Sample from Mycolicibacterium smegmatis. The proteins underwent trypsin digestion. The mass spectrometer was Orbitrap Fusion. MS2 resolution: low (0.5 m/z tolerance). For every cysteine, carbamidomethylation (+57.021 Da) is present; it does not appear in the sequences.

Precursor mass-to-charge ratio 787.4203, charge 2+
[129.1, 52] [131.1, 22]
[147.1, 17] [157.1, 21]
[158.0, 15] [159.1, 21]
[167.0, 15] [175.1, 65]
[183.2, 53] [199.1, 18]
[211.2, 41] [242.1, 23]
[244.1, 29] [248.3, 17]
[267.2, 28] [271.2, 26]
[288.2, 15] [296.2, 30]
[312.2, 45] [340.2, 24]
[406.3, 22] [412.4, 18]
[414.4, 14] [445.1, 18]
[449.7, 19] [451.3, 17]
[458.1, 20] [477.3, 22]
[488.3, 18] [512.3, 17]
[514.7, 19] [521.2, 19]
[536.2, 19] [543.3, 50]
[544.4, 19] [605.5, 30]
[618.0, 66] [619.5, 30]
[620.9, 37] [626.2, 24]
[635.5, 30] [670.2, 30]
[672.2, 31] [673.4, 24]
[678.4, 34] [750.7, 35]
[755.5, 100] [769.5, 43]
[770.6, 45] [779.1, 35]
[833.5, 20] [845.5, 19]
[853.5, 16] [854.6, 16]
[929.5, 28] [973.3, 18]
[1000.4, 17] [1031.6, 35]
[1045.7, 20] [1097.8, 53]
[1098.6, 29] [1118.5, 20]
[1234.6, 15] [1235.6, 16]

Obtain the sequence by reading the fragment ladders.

In neutral form, the 2+ precursor at m/z 787.4203 has a mass of 1572.826 Da.

Reading from the C-terminal end, the y series starts at water plus a proton (19.018):
y1 147.1: +128.1 = K/Q
y2 248.3: +101.2 = T
y4 406.3: +158.0 = maybe A + S, or G + T; order not shown
y5 543.3: +137.0 = H
y(n) 854.6: +311.3 = residues left unassigned
y(n) 1097.8: +243.2 = maybe D + K/Q, or E + N, or G + W, or R + S; order not shown
y(n) 1234.6: +136.8 = H
Gap from the last y ion to MH+: 339.2 = residues left unassigned

b series, N-terminal residue first, counted from a proton (1.007):
b2 211.2: +210.2 = maybe L/I + P; order not shown
b3 340.2: +129.0 = E
b4 477.3: +137.1 = H
b(n) 605.5: +128.2 = maybe K/Q, or A + G; order not shown
b(n) 833.5: +228.0 = maybe D + L/I, or E + V, or M + P, or N + N; order not shown
b(n) 1031.6: +198.1 = maybe P + T, or V + V; order not shown

Given the precursor mass, the b ion at 605.5 and the y ion at 854.6 break bonds that are 114.7 apart: D
Given the precursor mass, the b ion at 833.5 and the y ion at 854.6 break bonds that are 113.3 apart: L/I

These steps get as far as <210.2>EH<128.2>DL<198.1>H<158.0>T(K/Q), leaving the gaps open. Any L could be I.

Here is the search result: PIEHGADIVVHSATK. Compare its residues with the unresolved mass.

The gap of 210.2 is PI, calculated 210.137.
The gap of 128.2 is GA, calculated 128.059.
The gap of 198.1 is VV, calculated 198.137.
The gap of 158.0 is SA, calculated 158.069.
Peptide mass: 1572.826 Da (calculated).

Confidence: 99%
Peak identities: 618.0: y12(2+) | 183.2: a2 | 1097.8: y11 | 129.1: y1-18 | 543.3: y5 | 312.2: a3 | 211.2: b2 | 1031.6: b10 | 605.5: b6 | 1098.6: y11 13C | 340.2: b3 | 477.3: b4 | 406.3: y4 | 833.5: b8 | 544.4: y5 13C | 248.3: y2 | 147.1: y1 | 854.6: y8 | 1234.6: y12